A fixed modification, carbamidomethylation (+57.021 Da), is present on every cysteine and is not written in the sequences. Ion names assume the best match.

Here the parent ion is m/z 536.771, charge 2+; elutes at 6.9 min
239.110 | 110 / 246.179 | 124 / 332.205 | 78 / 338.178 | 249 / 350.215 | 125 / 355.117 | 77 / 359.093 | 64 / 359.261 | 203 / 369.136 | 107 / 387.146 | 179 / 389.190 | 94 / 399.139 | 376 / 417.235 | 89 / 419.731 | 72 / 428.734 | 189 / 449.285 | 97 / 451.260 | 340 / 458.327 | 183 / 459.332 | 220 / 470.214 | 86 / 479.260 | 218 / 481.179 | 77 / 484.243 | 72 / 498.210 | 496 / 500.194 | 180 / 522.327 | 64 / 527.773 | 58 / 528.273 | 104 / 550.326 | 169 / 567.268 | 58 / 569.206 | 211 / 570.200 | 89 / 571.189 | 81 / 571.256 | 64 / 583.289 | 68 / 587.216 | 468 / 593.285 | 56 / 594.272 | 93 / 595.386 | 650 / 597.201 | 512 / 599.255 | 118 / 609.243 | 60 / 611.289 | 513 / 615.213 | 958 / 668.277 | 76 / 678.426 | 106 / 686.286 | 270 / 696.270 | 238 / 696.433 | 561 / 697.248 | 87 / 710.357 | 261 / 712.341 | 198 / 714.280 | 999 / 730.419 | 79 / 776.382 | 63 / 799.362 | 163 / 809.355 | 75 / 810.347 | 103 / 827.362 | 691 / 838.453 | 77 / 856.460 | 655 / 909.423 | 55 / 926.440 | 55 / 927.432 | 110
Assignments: 246.179: y2 +VK, 359.261: y3 +L, 458.327: y4 +V, 595.386: y5 +H, 696.433: y6 +T, 856.460: y7 +C, 428.734: y7++, 479.260: y8++ +T, 615.213: b5, 714.280: b6 +V, 827.362: b7 +L, 678.426: y6-H2O, 838.453: y7-H2O, 419.731: y7-H2O++, 597.201: b5-H2O, 696.270: b6-H2O, 809.355: b7-H2O, 587.216: a5, 686.286: a6, 239.110: internal-TH, 338.178: internal-THV, 350.215: internal-HVL, 399.139: internal-CTH, 449.285: internal-HVLV, 451.260: internal-THVL, 498.210: internal-CTHV
Call: DTCTHVLVK
P(correct): 0.99
Modified residues: only the fixed ones
Molecular formula: C45H77N13O15S
Explained intensity: 67%
Bonds covered: 7 of 8
Neutral mass: 1071.527 Da

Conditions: Sample conditions: organism: Macaca fascicularis; material: sperm. Proteolysis was carried out with trypsin. Data were collected on timsTOF Pro.